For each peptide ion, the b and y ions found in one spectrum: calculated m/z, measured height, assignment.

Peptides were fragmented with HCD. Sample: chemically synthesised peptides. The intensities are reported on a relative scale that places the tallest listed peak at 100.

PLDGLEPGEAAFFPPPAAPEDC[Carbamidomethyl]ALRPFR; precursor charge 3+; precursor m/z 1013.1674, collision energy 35
(175.119;62) y1
(211.144;64) b2
(326.171;75) b3
(383.193;92) b4
(419.240;32) y3
(460.250;34) y7++
(496.277;29) b5
(625.319;59) b6
(630.811;16) y10++
(750.375;27) y13++
(779.393;14) b8
(798.901;69) y14++
(847.428;100) y15++
(919.493;65) y7
(920.962;30) y16++
(994.496;15) y17++
(1065.533;19) y19++
(1158.565;17) y21++
(1207.092;78) y22++
(1596.795;21) y14
(1693.848;19) y15

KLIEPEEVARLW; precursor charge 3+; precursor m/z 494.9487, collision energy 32
(205.097;7) y1
(242.186;3) b2
(242.660;1) b4++
(273.163;1) y4++
(291.186;1) b5++
(318.181;5) y2
(322.698;4) y5++
(355.270;15) b3
(355.708;1) b6++
(420.229;1) b7++
(474.282;14) y3
(484.313;51) b4
(500.267;4) y8++
(545.319;100) y4
(581.366;12) b5
(583.332;5) b10++
(639.874;1) b11++
(644.388;64) y5
(710.408;25) b6
(773.430;46) y6
(839.451;23) b7
(902.473;5) y7
(938.519;1) b8
(999.526;1) y8
(1009.556;1) b9

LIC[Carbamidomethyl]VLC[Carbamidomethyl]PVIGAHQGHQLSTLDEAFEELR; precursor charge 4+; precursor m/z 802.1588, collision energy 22
(175.119;4) y1
(227.175;72) b2
(288.203;5) y2
(347.182;3) y5++
(382.701;1) y6++
(387.206;44) b3
(417.246;4) y3
(447.222;2) y7++
(486.274;23) b4
(504.735;2) y8++
(546.288;11) y4
(561.277;2) y9++
(595.308;3) b16+++
(599.359;14) b5
(633.003;6) b17+++
(662.013;5) b18+++
(693.357;22) y5
(695.696;5) b19+++
(713.347;3) y19+++
(733.391;7) b20+++
(759.389;10) b6
(764.394;12) y6
(771.733;6) b21+++
(775.888;3) y13++
(814.747;7) b22+++
(816.415;13) y22+++
(828.429;2) b15++
(838.426;14) b23+++
(856.442;2) b7
(869.759;44) y23+++
(887.449;2) b24+++
(893.436;9) y7
(907.454;36) y24+++
(930.463;4) b25+++
(940.476;29) y25+++
(973.477;5) b26+++
(993.820;100) y26+++
(1008.463;17) y8
(1031.515;3) y27+++
(1069.517;6) y19++
(1121.547;4) y9
(1126.059;3) y20++
(1222.595;3) y10
(1224.119;14) y22++
(1257.136;2) b23++
(1304.135;3) y23++
(1309.627;5) y11
(1360.677;3) y24++
(1422.711;2) y12

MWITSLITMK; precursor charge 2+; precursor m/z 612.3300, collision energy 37
(147.113;34) y1
(278.153;23) y2
(318.127;100) b2
(379.201;78) y3
(431.211;3) b3
(492.285;25) y4
(605.369;12) y5
(692.401;25) y6
(793.449;75) y7
(906.533;67) y8
(1092.612;10) y9

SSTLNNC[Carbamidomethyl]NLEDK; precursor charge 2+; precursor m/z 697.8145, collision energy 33
(147.113;20) y1
(175.071;12) b2
(262.140;42) y2
(276.119;16) b3
(389.203;2) b4
(391.182;26) y3
(503.246;1) b5
(503.717;1) y8++
(504.266;20) y4
(560.259;1) y9++
(618.309;25) y5
(778.340;34) y6
(892.383;53) y7
(1006.426;100) y8
(1119.510;29) y9
(1220.558;9) y10